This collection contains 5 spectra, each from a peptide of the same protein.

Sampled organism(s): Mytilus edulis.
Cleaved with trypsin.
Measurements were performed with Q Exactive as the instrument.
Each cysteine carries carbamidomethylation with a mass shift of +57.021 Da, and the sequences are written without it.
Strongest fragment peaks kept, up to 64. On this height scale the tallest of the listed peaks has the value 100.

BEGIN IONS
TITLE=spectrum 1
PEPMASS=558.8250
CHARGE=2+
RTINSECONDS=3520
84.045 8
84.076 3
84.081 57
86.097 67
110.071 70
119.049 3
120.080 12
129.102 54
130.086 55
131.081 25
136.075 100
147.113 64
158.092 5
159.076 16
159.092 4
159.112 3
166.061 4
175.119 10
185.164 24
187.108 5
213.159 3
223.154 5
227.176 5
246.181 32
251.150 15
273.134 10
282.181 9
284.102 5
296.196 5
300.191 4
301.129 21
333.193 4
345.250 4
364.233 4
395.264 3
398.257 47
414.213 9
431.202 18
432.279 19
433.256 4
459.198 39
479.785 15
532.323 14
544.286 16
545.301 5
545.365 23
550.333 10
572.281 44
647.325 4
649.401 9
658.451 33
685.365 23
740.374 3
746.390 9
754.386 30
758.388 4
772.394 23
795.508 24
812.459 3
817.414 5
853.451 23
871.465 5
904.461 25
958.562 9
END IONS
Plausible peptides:
1. SAYHLLSVVK (very strong, 99%)
Fragment assignments: {"y1": 147.113, "y2": 246.181, "y3": 345.250, "y4": 432.279, "y5": 545.365, "y6": 658.451, "y7": 795.508, "y7^2": 398.257, "y8": 958.562, "y8^2": 479.785, "b2": 159.076, "b4": 459.198, "b5": 572.281, "b6": 685.365, "b7": 772.394, "b8": 871.465, "y1-18": 129.102, "y1-17": 130.086, "b7-18": 754.386, "b8-18": 853.451, "a2": 131.081, "a4": 431.202, "a5": 544.286, "internal-SV-28": 159.112, "internal-SV": 187.108, "internal-HL-28": 223.154, "internal-LL": 227.176, "internal-HL": 251.150, "internal-YH-28": 273.134, "internal-LSV-18": 282.181, "internal-LSV": 300.191, "internal-YH": 301.129, "internal-HLL": 364.233, "internal-YHL": 414.213, "imm K-17": 84.081, "imm L/I": 86.097, "imm H": 110.071, "imm Y": 136.075}

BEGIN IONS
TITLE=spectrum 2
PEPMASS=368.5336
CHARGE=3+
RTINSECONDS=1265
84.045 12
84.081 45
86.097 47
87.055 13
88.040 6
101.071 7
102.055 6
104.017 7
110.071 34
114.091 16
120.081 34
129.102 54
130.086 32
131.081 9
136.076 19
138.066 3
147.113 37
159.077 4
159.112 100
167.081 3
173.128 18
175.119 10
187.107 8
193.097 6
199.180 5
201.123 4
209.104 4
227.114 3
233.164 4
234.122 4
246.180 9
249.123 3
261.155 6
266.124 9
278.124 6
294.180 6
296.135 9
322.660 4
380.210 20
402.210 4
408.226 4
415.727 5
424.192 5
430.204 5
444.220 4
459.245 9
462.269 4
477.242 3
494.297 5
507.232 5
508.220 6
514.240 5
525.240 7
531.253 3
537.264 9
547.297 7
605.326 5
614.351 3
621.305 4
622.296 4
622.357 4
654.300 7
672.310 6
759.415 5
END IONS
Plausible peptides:
1. SVSAHQTFVK (very strong, 99%)
Fragment assignments: {"y1": 147.113, "y2": 246.180, "y4": 494.297, "y5": 622.357, "y6": 759.415, "y6^2": 380.210, "y7^2": 415.727, "y8^2": 459.245, "b2": 187.107, "y1-18": 129.102, "y1-17": 130.086, "y5-17": 605.326, "a2": 159.112, "internal-SA-28": 131.081, "internal-SA": 159.077, "internal-AH": 209.104, "internal-TF": 249.123, "internal-HQ": 266.124, "internal-SAH-18": 278.124, "internal-SAH": 296.135, "internal-SAHQ": 424.192, "internal-HQTF": 514.240, "imm Q-17": 84.045, "imm K-17": 84.081, "imm Q": 101.071, "imm H": 110.071, "imm F": 120.081}

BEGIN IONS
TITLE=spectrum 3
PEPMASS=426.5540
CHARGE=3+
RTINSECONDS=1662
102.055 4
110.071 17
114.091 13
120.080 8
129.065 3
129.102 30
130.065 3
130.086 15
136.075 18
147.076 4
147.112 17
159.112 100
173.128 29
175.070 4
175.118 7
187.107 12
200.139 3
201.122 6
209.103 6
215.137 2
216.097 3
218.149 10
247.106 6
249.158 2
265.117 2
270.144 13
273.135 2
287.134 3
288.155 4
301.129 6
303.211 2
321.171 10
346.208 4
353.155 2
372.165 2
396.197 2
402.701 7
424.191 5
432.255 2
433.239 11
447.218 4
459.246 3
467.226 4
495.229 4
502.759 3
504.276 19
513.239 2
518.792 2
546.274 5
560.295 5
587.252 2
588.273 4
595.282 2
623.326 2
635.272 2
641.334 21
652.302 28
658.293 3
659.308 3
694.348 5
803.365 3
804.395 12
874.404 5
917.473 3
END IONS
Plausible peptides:
1. SVSSLYHASGAAK (very strong, 99%)
Fragment assignments: {"y1": 147.112, "y2": 218.149, "y4": 346.208, "y5": 433.239, "y6": 504.276, "y7": 641.334, "y7^2": 321.171, "y8": 804.395, "y8^2": 402.701, "y9": 917.473, "y9^2": 459.246, "y10^2": 502.759, "y11^2": 546.274, "b2": 187.107, "y1-18": 129.102, "y1-17": 130.086, "y2-18": 200.139, "y2-17": 201.122, "y7-18": 623.326, "a2": 159.112, "internal-GA": 129.065, "internal-SS-28": 147.076, "internal-SS": 175.070, "internal-HA": 209.103, "internal-ASG": 216.097, "internal-SSL-18": 270.144, "internal-YH-28": 273.135, "internal-ASGA": 287.134, "internal-SSL": 288.155, "internal-YH": 301.129, "internal-HASG": 353.155, "internal-YHA": 372.165, "imm H": 110.071, "imm Y": 136.075}

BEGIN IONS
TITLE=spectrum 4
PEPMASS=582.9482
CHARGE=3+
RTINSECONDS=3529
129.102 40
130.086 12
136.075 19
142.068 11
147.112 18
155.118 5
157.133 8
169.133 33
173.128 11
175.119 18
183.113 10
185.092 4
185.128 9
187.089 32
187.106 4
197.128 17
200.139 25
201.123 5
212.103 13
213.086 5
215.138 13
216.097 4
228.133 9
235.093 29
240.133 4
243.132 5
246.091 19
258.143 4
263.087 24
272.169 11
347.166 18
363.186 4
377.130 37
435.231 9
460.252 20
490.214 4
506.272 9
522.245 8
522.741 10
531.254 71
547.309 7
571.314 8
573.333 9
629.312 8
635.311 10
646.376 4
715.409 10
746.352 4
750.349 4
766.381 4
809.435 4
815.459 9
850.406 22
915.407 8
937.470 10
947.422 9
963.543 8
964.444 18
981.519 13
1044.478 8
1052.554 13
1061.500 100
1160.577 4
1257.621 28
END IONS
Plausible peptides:
1. MMNIPVPNSQEACKK (very strong, 99%)
Fragment assignments: {"y1": 147.112, "y4": 506.272, "y5": 635.311, "y7": 850.406, "y8": 964.444, "y9": 1061.500, "y9^2": 531.254, "y10": 1160.577, "y11": 1257.621, "y11^2": 629.312, "b2": 263.087, "b3": 377.130, "b4": 490.214, "y1-18": 129.102, "y1-17": 130.086, "y6-17": 746.352, "y8-17": 947.422, "y9-17": 1044.478, "y9-18^2": 522.245, "y9-17^2": 522.741, "a2": 235.093, "internal-PV-28": 169.133, "internal-PV": 197.128, "internal-NI-28": 200.139, "internal-PN": 212.103, "internal-SQ": 216.097, "internal-NI": 228.133, "internal-MN": 246.091}

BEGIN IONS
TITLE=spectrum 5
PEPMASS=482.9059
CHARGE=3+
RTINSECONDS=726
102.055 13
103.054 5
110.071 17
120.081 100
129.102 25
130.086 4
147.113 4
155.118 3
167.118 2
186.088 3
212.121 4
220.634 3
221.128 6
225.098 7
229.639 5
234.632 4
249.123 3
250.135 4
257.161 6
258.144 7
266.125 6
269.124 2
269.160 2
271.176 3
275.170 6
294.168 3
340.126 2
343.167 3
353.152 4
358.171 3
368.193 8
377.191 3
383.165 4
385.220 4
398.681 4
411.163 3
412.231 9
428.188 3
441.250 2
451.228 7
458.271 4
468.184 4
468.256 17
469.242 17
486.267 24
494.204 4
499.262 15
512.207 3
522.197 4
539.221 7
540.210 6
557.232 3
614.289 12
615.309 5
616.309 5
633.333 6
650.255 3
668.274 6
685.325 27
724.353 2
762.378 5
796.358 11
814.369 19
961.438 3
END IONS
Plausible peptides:
1. KAANTFEADSHQK (very strong, 99%)
Fragment assignments: {"y1": 147.113, "y2": 275.170, "y3": 412.231, "y4": 499.262, "y4^2": 250.135, "y5": 614.289, "y6": 685.325, "y6^2": 343.167, "y7": 814.369, "y8": 961.438, "b3": 271.176, "b4": 385.220, "b5": 486.267, "b6": 633.333, "b7": 762.378, "y1-18": 129.102, "y1-17": 130.086, "y2-18": 257.161, "y2-17": 258.144, "y7-18": 796.358, "y7-18^2": 398.681, "b4-17": 368.193, "b5-18": 468.256, "b5-17": 469.242, "b5-18^2": 234.632, "b6-17": 616.309, "a5": 458.271, "internal-AN": 186.088, "internal-TF-28": 221.128, "internal-SH": 225.098, "internal-TF": 249.123, "internal-HQ": 266.125, "internal-DSH": 340.126, "internal-AANT": 358.171, "internal-ADSH": 411.163, "internal-DSHQ": 468.184, "imm E": 102.055, "imm H": 110.071, "imm F": 120.081}

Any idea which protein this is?
Dolichyl-diphosphooligosaccharide--protein glycosyltransferase subunit 2 (MEDL_56107, A0A8S3UP20).

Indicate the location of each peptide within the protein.
MMNIPVPNSQEACKK (59-73), SVSSLYHASGAAK (82-94), SAYHLLSVVK (247-256), KAANTFEADSHQK (402-414), SVSAHQTFVK (429-438).

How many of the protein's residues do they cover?
Coverage = 61/612 residues = 10%.